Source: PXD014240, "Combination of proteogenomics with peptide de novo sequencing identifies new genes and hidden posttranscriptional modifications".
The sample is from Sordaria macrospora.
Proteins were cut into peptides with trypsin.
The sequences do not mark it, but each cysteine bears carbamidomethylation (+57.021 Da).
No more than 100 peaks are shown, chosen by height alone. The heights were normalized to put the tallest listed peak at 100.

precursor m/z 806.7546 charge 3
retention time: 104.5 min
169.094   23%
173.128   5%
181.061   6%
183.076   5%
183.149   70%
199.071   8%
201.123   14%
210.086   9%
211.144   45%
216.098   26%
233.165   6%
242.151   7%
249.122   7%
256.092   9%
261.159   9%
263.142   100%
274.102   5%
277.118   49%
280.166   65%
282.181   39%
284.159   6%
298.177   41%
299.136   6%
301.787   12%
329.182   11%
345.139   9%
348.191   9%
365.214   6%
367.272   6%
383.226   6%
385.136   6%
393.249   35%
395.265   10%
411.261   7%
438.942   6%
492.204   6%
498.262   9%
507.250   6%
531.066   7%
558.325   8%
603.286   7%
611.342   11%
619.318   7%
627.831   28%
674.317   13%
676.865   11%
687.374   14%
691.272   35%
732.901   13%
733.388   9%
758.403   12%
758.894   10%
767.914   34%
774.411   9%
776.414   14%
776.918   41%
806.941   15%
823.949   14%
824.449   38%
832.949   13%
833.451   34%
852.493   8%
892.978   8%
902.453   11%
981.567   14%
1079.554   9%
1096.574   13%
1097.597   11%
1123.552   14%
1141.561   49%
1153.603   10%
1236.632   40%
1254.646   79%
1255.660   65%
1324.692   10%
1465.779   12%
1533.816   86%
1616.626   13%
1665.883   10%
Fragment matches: 263.142 y2, 211.144 b2, 282.181 b3, 395.265 b4, 611.342 b6, 981.567 b9, 1096.574 b10, 1153.603 b11, 1254.646 b12, 627.831 b12^2, 732.901 b14^2, 776.414 b15^2, 832.949 b16^2, 1079.554 b10-NH3, 1236.632 b12-H2O, 619.318 b12-NH3^2, 1533.816 b15-H2O, 767.914 b15-NH3^2, 823.949 b16-H2O^2, 824.449 b16-NH3^2, 183.149 a2, 367.272 a4, 173.128 internal-IS-CO, 201.123 internal-IS, 216.098 internal-SGA, 233.165 internal-LF-CO, 242.151 internal-GAI, 249.122 internal-FE-CO, 256.092 internal-DGT-H2O, 261.159 internal-LF, 274.102 internal-DGT, 277.118 internal-FE, 280.166 internal-PIS-H2O, 298.177 internal-PIS, 329.182 internal-SGAI, 345.139 internal-ESGA, 348.191 internal-SLF, 383.226 internal-PALT, 411.261 internal-PISL, 558.325 internal-PISLF, 687.374 internal-PISLFE
First choice: IPALTDKLEDGTPISLFESGAIM
Reliability: 99%
Modified residues: none | Chemical formula: C108H176N24O36S | Monoisotopic mass: 2417.2400 Da | Mass error: +0.8 ppm | Intensity explained: 64% | Bond coverage: 12 of 22 | Protein match: Glutathione S-transferase (SMACR_04477, A0A8S9A1Q6) | Protein positions: 58-80 | Taxon: Sordaria macrospora | Neutral mass: 2417.242 Da | Stretches of unproven order: I1-P2, T5-D6, K7-E9, P13-I14, F17-A21, I22-M23